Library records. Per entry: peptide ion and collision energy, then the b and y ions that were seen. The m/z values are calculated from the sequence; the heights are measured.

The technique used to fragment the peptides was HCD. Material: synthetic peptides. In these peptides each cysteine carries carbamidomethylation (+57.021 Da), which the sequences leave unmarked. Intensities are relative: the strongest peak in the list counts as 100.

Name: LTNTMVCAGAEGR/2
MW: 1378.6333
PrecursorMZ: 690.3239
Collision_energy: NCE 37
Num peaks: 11
175.119 19 y1
215.139 16 b2
232.140 25 y2
489.242 26 y5
560.279 27 y6
720.309 93 y7
819.378 100 y8
820.369 11 b7
950.418 48 y9
1051.466 29 y10
1165.509 28 y11

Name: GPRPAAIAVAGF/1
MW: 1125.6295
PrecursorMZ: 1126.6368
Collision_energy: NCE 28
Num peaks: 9
311.183 100 b3
479.272 12 b5
550.310 12 b6
663.394 22 b7
816.461 53 y9
833.499 20 b9
904.536 12 b10
972.562 46 y10
1069.615 11 y11

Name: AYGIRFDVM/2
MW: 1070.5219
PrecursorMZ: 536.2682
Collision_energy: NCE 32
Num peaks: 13
150.058 35 y1
235.108 26 b2
249.127 4 y2
292.129 4 b3
405.213 5 b4
561.314 3 b5
667.323 8 y5
708.383 1 b6
780.407 7 y6
823.410 71 b7
837.429 100 y7
922.478 16 b8
1000.492 8 y8

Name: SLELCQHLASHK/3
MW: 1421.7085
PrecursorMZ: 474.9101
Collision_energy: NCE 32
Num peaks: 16
147.113 30 y1
201.123 55 b2
284.172 14 y2
330.166 9 b3
346.696 4 y6++
371.204 13 y3
442.241 20 y4
490.740 48 y8++
491.245 19 b8++
547.282 59 y9++
555.325 18 y5
611.803 100 y10++
692.384 22 y6
820.442 8 y7
980.473 11 y8
981.482 5 b8

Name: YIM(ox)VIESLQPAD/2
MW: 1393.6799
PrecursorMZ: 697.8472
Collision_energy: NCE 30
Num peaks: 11
134.045 3 y1
205.082 8 y2
277.155 2 b2
302.135 100 y3
424.190 16 b3
430.193 2 y4
523.258 16 b4
636.343 9 b5
765.385 4 b6
852.417 7 b7
965.501 2 b8

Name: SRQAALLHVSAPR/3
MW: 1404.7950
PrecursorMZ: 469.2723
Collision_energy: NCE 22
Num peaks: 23
175.119 5 y1
244.140 1 b2
257.640 2 b5++
272.172 4 y2
314.182 5 b6++
333.688 50 y6++
343.209 6 y3
370.724 4 b7++
390.230 10 y7++
430.241 65 y4
439.254 100 b8++
482.290 1 y9++
488.788 50 b9++
514.273 5 b5
529.309 64 y5
532.304 8 b10++
567.823 4 b11++
581.838 2 y11++
627.357 24 b6
666.368 21 y6
740.441 51 b7
779.452 1 y7
877.500 1 b8

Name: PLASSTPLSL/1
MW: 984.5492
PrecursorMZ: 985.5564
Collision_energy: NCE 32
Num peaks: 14
211.144 84 b2
219.134 11 y2
282.181 59 b3
332.218 5 y3
369.213 68 b4
429.271 100 y4
456.245 18 b5
530.318 22 y5
557.293 29 b6
654.346 9 b7
704.383 2 y7
767.430 8 b8
775.420 3 y8
854.462 7 b9

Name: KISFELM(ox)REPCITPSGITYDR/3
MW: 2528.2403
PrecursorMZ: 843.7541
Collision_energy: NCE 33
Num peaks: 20
175.119 100 y1
242.186 21 b2
290.146 4 y2
329.218 7 b3
454.727 11 y8++
505.251 4 y9++
554.257 11 y4
704.342 9 b11++
724.362 15 y6
760.884 4 b12++
811.394 28 y7
811.407 28 b13++
832.907 7 y14++
908.447 79 y8
931.961 14 b16++
962.966 4 y16++
1009.495 25 y9
1122.579 6 y10
1144.538 12 y19++
1379.662 8 y12

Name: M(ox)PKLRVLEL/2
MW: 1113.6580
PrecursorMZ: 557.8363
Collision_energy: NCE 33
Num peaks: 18
132.102 26 y1
245.095 10 b2
261.145 7 y2
321.691 7 b5++
371.226 4 b6++
373.190 5 b3
427.768 25 b7++
435.792 38 y7++
484.319 41 y8++
492.289 45 b8++
629.398 33 y5
642.376 3 b5
741.444 5 b6
742.482 100 y6
854.528 12 b7
870.577 62 y7
967.630 55 y8
983.571 8 b8

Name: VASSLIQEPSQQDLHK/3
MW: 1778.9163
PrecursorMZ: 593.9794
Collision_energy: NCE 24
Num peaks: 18
147.113 14 y1
171.113 41 b2
258.145 8 b3
284.172 4 y2
458.261 8 b5
476.746 22 y8++
541.267 4 y9++
605.297 16 y10++
640.341 5 y5
661.839 37 y11++
718.381 16 y12++
761.897 16 y13++
805.413 100 y14++
840.931 33 y15++
855.432 4 y7
952.485 35 y8
1081.527 10 y9
1209.586 8 y10

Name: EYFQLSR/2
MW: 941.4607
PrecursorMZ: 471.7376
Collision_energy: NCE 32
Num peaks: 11
175.119 18 y1
252.150 1 y4++
262.151 45 y2
293.113 10 b2
325.685 6 y5++
375.235 80 y3
407.216 1 y6++
440.182 1 b3
503.294 77 y4
650.362 100 y5
813.425 6 y6